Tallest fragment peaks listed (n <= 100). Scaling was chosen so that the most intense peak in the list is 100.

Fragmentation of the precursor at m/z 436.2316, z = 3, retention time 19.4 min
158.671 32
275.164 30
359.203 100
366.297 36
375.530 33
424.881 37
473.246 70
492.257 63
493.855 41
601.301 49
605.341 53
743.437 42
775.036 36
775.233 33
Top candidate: HPGTVITQNPSR (prob. 90%)
Modified residues: none; Molecular formula: C55H91N19O18; Calculated mass: 1305.6789 Da; Precursor mass error: -4.6 ppm; Explained intensity: 51%; Bond coverage: 5 of 11; Protein match: Aspartokinase (thrA, A0A060HPC4); Organism: Nitrososphaera viennensis; Order not fixed by the main ion series: H1-V5, P10-R12
Annotated peaks: 359.20 (y3 +PSR) | 473.25 (y4 +N) | 601.30 (y5 +Q) | 492.26 (b5) | 605.34 (b6 +I)

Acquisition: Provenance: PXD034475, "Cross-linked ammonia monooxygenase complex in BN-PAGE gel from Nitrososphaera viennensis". The material is from Nitrososphaera viennensis EN76. The study investigates the subunit composition and structure of the archaeal ammonia monooxygenase (AMO) complex. This dataset holds the in-gel DSSO cross-linking of the AMO band cut from a blue-native PAGE gel of Nitrososphaera viennensis membrane extracts, one sample measured with and without FAIMS at several compensation voltages. The sample: strain: EN76; material: membrane protein complex (ammonia monooxygenase band); treatment: DSSO cross-linking; medium: freshwater medium with ammonium chloride and pyruvate, continuous culture; extract: DDM membrane extract, BN-PAGE band 7. Peptides were produced with trypsin as the protease. Mass spectrometer Q Exactive HF, fragmentation HCD.